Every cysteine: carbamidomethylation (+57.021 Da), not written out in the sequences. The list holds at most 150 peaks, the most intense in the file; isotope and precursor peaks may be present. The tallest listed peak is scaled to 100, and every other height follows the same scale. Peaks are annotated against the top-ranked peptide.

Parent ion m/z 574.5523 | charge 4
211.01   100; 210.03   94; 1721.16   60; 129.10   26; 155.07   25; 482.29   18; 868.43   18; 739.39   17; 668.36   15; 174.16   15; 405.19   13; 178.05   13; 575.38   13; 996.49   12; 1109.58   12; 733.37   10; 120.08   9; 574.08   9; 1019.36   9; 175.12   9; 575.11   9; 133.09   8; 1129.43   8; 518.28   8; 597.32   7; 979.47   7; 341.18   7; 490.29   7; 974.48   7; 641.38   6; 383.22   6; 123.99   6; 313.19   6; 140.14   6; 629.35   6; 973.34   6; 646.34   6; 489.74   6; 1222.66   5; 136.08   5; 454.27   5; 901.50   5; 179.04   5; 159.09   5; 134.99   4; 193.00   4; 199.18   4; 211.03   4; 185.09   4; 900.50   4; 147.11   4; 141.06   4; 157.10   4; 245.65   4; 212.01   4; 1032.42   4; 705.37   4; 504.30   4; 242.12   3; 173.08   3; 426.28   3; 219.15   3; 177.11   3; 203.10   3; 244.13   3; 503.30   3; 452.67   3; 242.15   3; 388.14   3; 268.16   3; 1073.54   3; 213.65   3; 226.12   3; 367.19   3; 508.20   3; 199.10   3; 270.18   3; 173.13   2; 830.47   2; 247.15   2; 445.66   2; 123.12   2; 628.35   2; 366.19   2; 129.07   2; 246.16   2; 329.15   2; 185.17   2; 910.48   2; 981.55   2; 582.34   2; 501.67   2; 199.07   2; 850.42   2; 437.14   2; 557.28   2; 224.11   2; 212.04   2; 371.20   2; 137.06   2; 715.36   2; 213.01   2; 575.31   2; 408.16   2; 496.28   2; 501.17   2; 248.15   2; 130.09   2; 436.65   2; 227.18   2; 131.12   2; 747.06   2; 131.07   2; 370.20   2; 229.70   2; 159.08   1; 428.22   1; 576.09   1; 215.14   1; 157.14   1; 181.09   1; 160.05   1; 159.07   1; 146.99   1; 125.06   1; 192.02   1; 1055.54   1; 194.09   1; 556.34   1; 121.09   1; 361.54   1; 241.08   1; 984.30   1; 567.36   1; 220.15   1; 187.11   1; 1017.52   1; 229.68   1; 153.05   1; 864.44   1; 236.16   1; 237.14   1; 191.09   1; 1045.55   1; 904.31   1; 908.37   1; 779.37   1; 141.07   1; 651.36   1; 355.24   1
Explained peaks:
| m/z | ion |
|---|---|
| 482.29 | y4 |
| 868.43 | y8 |
| 739.39 | y7 |
| 668.36 | y6 |
| 405.19 | b3 |
| 996.49 | y9 |
| 1109.58 | y10 |
| 733.37 | b6 |
| 175.12 | y1 |
| 518.28 | b4 |
| 597.32 | y5 |
| 979.47 | y9-NH3 |
| 341.18 | internal PSGV |
| 490.29 | a4 |
| 974.48 | b9 |
| 383.22 | y3 |
| 646.34 | b5 |
| 489.74 | y9-H2O++ |
| 1222.66 | y11 |
| 705.37 | a6 |
| 242.12 | internal PSG |
| 203.10 | b3++ |
| 244.13 | internal SGV |
| 1073.54 | b10 |
| 226.12 | internal SGV-H2O |
| 367.19 | b6++ |
| 270.18 | internal GVI |
| 366.19 | y3-NH3 |
| 246.16 | y2 |
| 329.15 | internal QEA |
| 910.48 | b9-CH4SO |
| 582.34 | b5-CH4SO |
| 850.42 | y8-H2O |
| 224.11 | internal PSG-H2O |
| 371.20 | internal LQE |
| 715.36 | b6-H2O |
| 370.20 | y7++ |
| 1055.54 | b10-H2O |
| 194.09 | b3-H2O++ |
| 567.36 | internal PSGVIL |
| 1045.55 | a10 |
| 355.24 | internal ILQ |
What it could be: {"RTM(ox)IQSPSGVILQEAADVHAR": "99%"}
Mods: oxidation on M3; Precursor error: -0.0 ppm; Bonds covered: 16 of 20; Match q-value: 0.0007; Taxon: Homo sapiens; Precursor neutral mass: 2294.180 Da; Order not fixed by the main ion series: R1-M3, P7-G9

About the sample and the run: The sample comes from Homo sapiens. Experimental condition: strain: Jurkat clone E6-1; material: cells; medium: RPMI-1640 with 10% FBS. Proteins were digested with trypsin. Mass spectrometer used: Q Exactive. The peak lists were processed by MaxQuant, which moves fragments of known charge to their 1+ m/z.